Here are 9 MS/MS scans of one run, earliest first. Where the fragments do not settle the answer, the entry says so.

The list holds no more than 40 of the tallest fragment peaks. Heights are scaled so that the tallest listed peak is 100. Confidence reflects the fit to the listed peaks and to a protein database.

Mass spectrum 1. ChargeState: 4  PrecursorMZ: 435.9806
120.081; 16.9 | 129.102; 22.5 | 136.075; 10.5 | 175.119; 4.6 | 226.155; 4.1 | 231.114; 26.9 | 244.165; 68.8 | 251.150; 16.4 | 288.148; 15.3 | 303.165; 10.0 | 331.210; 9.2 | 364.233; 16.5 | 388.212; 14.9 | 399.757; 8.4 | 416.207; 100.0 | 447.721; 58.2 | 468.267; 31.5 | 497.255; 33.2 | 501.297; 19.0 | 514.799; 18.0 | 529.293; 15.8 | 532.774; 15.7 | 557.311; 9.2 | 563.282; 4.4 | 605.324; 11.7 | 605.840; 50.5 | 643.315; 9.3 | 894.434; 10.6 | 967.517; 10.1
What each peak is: 175.119: y1; 331.210: y3; 468.267: y4; 605.324: y5; 303.165: y5^2; 894.434: y8; 447.721: y8^2; 497.255: y9^2; 532.774: y10^2; 563.282: b5; 244.165: a3; 136.075: immonium Y
Best candidate: IGTYQLAVSAMHHGVR with an M+1 precursor, probability 98%
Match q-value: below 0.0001 | Source protein: Methylthioribose-1-phosphate isomerase (mtnA, Q88M09)

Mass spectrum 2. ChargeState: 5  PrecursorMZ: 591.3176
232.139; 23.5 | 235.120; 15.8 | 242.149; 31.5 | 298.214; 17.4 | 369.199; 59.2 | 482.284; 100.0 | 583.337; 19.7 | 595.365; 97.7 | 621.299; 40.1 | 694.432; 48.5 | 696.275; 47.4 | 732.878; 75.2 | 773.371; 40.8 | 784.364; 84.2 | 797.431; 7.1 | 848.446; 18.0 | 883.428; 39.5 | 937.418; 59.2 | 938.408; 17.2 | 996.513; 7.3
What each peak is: 232.139: y2; 369.199: y3; 482.284: y4; 595.365: y5; 694.432: y6; 732.878: y14^2; 242.149: b2; 937.418: b8; 235.120: int. PH; 696.275: int. PHTDMN
Best candidate: LQPHTDMNPVLLKPNSDTGAQVIIHGR with an M+1 precursor, probability 90%
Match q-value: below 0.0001 | Source protein: Cobyric acid synthase (cobQ, Q88M97)

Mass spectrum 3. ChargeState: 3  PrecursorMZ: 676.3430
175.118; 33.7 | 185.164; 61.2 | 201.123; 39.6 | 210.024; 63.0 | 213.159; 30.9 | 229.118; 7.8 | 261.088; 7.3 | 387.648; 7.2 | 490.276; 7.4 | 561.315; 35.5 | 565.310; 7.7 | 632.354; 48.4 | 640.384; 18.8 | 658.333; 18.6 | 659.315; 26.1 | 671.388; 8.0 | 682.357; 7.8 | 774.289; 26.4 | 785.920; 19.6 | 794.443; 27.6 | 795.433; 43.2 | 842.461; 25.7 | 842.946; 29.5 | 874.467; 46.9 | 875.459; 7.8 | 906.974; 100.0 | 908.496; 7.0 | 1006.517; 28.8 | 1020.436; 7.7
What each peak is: 175.118: y1; 490.276: y4; 561.315: y5; 632.354: y6; 874.467: y9; 682.357: b6; 795.433: b7
Best candidate: KGFYSVLDNQGGQAALMAR with an M+1 precursor, probability 85%
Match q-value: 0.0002 | Source protein: Esterified fatty acid cis/trans isomerase (cti, Q88KB4)

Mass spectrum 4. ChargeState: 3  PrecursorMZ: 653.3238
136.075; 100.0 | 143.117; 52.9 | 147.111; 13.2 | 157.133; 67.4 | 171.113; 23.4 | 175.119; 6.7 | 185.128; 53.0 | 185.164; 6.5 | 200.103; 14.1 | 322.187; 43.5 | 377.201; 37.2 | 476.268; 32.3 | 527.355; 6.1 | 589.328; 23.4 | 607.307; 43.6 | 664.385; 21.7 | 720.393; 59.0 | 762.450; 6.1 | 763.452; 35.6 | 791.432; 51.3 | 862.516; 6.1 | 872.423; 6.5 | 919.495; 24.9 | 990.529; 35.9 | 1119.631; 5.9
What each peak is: 147.111: y1; 377.201: y3; 476.268: y4; 607.307: y5; 720.393: y6; 791.432: y7; 919.495: y8; 990.529: y9; 171.113: b2; 143.117: a2; 157.133: int. AL-CO; 185.128: int. AL; 200.103: int. AQ; 136.075: immonium Y
Best candidate: GLQTSDTTYAQALMVTEK with an M+1 precursor, probability 99%
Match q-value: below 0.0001 | Source protein: 3-hydroxybutyryl-CoA dehydrogenase (hbd, Q88GG9)

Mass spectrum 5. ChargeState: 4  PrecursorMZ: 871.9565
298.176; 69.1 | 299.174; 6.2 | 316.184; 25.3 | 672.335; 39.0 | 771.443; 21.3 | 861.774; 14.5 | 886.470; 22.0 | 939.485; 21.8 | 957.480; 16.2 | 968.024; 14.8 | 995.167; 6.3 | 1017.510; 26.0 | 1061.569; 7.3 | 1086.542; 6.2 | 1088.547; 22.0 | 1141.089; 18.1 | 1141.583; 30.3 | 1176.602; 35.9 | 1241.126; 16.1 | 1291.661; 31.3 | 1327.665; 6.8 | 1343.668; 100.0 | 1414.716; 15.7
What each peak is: 968.024: y17^2; 1141.089: y20^2; 1176.602: y21^2; 1241.126: y22^2; 1291.661: y23^2; 316.184: b3; 1141.583: b22^2; 298.176: b3-H2O
Best candidate: TTLLALDTATEAC[Carbamidomethyl]SVALLHDGKVTSHYEVIPR with an M+3 precursor, probability 60%

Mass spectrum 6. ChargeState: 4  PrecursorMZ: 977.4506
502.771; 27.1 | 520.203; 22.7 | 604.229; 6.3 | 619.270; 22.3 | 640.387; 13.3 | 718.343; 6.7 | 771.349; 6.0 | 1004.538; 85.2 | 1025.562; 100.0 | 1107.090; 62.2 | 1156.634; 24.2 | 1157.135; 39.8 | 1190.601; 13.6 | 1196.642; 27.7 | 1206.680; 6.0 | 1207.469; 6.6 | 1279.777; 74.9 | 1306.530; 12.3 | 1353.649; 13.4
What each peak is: 1004.538: y9; 502.771: y9^2; 1190.601: y11; 1353.649: y12; 1207.469: b10; 604.229: b10^2; 1306.530: b11
Best candidate: YHGYDNEQEAVMDVVN[Deamidated]GKADAFVYDAPYNVVAVDK, probability 45%; else YHGYDNEQEAVMDVVNGKADAFVYDAPYNVVAVDK with an M+1 precursor, probability 15%
The extra dalton could be deamidation or an isotope peak.

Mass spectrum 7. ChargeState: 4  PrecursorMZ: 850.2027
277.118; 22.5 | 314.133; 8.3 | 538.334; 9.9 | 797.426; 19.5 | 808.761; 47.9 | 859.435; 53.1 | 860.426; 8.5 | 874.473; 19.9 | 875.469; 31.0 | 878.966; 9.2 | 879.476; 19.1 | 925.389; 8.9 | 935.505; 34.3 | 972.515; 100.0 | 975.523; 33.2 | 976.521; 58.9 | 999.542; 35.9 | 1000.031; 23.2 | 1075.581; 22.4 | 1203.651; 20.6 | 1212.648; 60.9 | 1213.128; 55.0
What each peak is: 878.966: y16^2; 935.505: y17^2; 999.542: y18^2; 1212.648: y22^2; 808.761: y22^3; 859.435: b9; 972.515: b10; 1203.651: y22-H2O^2; 314.133: int. PDT; 879.476: y16^2+i
Best candidate: SEAFKPAGALPDTLQLNALELDAKGDLLHGYK with an M+2 precursor, probability 60%

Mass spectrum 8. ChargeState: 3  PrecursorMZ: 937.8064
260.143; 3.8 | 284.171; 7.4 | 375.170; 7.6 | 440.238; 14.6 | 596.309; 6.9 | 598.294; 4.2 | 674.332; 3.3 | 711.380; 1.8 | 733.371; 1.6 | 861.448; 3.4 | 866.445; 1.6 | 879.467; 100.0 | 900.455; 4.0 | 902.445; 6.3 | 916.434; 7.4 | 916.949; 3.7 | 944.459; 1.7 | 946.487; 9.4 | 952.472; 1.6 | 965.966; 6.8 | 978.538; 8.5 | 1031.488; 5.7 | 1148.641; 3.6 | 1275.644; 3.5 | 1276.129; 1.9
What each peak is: 284.171: y2; 598.294: y5; 711.380: y6; 879.467: y8; 440.238: y8^2; 978.538: y9; 1148.641: y11; 1275.644: y22^2; 260.143: b2; 375.170: b3; 674.332: b5; 1031.488: b8; 916.434: b15^2; 965.966: b16^2; 861.448: y8-H2O
Best candidate: MKDWLDEIKWNSDGLVPAIAQDHK with an M+2 precursor, probability 85%
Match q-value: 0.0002 | Source protein: Phosphoribosyl-AMP cyclohydrolase (hisI, Q88D15)

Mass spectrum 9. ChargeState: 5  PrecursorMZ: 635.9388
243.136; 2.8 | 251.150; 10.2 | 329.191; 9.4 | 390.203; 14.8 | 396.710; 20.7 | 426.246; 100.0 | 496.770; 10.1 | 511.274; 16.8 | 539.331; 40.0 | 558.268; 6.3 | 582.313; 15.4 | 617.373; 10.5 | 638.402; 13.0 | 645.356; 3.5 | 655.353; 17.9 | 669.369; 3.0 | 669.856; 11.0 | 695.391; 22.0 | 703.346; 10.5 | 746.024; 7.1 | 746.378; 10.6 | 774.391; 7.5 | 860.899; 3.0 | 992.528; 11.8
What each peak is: 329.191: y3; 426.246: y4; 539.331: y5; 638.402: y6; 558.268: b5
Best candidate: LC[Carbamidomethyl]ANVPAQHAIQTALGGYQSINDLVLPPGR with an M+2 precursor, probability 55%

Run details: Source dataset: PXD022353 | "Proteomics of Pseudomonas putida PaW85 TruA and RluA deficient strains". This one is from Pseudomonas putida KT2440. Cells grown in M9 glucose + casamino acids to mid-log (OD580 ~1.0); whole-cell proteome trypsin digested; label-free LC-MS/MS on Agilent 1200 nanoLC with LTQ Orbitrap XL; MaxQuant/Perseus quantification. Digested with trypsin. The instrument used was LTQ Orbitrap XL.